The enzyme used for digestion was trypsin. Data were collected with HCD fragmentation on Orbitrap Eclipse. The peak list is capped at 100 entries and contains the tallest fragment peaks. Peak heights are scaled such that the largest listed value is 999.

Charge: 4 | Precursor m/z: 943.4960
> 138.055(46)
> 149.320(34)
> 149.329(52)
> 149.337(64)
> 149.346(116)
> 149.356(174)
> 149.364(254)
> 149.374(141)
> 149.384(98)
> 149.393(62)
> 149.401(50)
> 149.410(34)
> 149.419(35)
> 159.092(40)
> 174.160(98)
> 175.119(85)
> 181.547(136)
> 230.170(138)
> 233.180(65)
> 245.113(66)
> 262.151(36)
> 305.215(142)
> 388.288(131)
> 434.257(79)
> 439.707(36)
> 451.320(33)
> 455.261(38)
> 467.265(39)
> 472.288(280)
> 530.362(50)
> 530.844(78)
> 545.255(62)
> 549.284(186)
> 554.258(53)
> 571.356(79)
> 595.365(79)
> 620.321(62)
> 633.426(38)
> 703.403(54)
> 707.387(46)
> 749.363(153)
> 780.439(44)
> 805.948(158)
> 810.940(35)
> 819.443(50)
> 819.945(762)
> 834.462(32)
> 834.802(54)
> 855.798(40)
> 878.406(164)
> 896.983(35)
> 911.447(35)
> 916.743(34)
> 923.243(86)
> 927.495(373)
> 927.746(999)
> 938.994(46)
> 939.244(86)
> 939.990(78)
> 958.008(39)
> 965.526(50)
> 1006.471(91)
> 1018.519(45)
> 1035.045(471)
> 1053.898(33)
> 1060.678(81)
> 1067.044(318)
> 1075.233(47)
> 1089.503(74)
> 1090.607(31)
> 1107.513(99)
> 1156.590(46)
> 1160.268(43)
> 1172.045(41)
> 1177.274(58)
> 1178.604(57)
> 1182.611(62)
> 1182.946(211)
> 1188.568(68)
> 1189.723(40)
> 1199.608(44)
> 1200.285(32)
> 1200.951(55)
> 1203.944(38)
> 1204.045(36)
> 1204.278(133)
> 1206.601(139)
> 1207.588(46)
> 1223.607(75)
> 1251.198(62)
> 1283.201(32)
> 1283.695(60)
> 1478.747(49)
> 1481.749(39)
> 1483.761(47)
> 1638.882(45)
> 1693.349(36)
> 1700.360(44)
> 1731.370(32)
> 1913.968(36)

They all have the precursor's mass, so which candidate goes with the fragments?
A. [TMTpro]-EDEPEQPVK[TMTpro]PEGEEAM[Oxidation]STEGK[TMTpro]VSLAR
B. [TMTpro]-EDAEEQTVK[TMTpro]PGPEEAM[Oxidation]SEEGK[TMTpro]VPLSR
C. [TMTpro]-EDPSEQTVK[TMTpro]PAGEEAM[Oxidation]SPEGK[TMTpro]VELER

Option B.

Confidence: confident
Fragment annotation:
y1 175.119
y2 262.151
cleaved tag 305.215
b1 434.257
y4-NH3 455.261
y4 472.288
y7^2 530.844
b2 549.284
y5 571.356
y8^2 595.365
b3 620.321
internal-TVK[TMTpro] 633.426
y10^2 703.403
b4 749.363
b9-H2O^2 810.940
b9^2 819.945
y18^3 855.798
b5 878.406
b11^2 896.983
p-CH4SO^4 927.495
p-CH4SO^4 13C 927.746
p-H2O^4 938.994
p-NH3^4 939.244
b6 1006.471
y16^2 1018.519
y17-CH4SO^2 1035.045
y7 1060.678
y17^2 1067.044
b7-H2O 1089.503
b7 1107.513
b8-H2O 1188.568
y8 1189.723
y18-CH4SO^2 1251.198
y18^2 1283.201
y18^2 13C 1283.695
b9 1638.882